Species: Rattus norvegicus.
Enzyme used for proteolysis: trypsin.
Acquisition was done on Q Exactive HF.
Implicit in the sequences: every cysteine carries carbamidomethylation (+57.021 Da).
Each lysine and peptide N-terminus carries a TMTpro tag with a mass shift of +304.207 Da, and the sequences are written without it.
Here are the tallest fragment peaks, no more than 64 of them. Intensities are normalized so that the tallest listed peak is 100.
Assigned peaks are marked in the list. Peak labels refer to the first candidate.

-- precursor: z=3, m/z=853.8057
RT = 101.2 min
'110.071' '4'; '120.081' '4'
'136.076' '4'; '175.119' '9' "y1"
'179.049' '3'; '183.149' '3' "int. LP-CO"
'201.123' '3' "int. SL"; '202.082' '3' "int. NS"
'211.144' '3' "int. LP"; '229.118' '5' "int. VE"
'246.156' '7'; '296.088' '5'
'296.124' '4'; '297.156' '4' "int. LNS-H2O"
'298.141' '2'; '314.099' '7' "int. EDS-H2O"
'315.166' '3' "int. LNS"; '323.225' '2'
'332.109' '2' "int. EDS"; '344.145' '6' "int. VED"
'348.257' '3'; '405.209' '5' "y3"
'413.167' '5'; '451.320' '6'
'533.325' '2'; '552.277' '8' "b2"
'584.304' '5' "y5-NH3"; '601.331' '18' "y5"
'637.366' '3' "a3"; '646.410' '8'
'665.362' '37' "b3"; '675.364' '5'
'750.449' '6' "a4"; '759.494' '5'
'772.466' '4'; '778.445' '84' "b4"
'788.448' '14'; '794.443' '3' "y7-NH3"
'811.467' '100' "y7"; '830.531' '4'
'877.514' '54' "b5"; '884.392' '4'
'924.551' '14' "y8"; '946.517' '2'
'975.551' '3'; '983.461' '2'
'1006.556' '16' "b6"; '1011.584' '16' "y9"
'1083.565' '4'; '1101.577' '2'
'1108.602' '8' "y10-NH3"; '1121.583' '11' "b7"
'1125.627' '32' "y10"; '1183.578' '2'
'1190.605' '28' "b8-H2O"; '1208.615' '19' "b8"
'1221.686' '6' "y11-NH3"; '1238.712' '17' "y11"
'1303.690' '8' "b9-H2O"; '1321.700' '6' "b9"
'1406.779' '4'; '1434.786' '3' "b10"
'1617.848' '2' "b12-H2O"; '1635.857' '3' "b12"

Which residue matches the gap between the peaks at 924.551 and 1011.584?
The spacing of 87.033 matches serine (S), whose residue mass is 87.032.

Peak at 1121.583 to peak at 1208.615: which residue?
gap=87.032; residue=serine (S); residue mass=87.032

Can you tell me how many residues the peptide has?
A total of 20 residues.

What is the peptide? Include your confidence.
SCLIVEDSLLNSLPLPVTER
Certainty: 99%

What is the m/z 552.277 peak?
The ion observed at m/z 552.277 is b2. It represents the first 2 residues (SC), charge 1+.

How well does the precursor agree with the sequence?
+0.1 ppm, based on a calculated m/z of 853.8056.